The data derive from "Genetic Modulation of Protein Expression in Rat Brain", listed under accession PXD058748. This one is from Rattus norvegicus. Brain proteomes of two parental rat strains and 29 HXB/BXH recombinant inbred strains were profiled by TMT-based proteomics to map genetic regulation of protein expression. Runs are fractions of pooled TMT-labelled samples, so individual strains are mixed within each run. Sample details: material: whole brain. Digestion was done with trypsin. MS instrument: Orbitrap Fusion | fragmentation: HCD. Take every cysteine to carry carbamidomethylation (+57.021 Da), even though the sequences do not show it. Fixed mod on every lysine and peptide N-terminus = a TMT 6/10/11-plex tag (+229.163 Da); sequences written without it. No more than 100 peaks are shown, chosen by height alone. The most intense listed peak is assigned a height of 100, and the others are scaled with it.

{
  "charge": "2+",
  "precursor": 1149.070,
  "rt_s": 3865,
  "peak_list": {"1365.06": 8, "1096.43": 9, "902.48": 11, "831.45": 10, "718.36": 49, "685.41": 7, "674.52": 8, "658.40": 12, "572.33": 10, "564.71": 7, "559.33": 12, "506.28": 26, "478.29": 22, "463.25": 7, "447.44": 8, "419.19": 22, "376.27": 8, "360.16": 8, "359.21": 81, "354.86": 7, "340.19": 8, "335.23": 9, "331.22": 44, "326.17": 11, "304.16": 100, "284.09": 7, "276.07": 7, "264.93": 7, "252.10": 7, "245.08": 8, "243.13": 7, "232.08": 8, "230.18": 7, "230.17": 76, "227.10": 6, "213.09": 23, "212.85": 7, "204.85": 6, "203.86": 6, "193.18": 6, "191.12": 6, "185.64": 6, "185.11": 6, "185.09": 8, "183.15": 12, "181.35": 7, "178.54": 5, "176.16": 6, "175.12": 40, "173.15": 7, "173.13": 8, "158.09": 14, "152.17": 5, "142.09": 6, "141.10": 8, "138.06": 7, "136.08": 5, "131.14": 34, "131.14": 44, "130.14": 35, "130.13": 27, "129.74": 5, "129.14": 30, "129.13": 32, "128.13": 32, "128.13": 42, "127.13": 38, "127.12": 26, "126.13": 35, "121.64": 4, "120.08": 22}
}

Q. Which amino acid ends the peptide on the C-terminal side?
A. That is arginine (R).

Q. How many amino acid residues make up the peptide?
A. 17 residues.

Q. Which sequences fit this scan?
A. EFPDLACLQSIIFDDER, 99%

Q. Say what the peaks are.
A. 120.08: F immonium; 126.13: reporter ion; 127.12: reporter ion; 127.13: reporter ion; 128.13: reporter ion; 128.13: reporter ion; 129.13: reporter ion; 129.14: reporter ion; 130.13: reporter ion; 130.14: reporter ion; 131.14: reporter ion; 131.14: reporter ion; 158.09: y1-NH3; 175.12: y1; 185.09: int PD-CO; 213.09: int PD; 230.17: intact tag; 232.08: int AC; 245.08: int DE; 304.16: y2; 326.17: int PDL; 331.22: a1; 359.21: b1; 360.16: int FPD; 419.19: y3; 478.29: a2; 506.28: b2; 718.36: b4; 831.45: b5; 902.48: b6

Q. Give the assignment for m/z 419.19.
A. m/z 419.19 is y3: the last 3 residues (DER), charge 1+.

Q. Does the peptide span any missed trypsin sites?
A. Count: 0.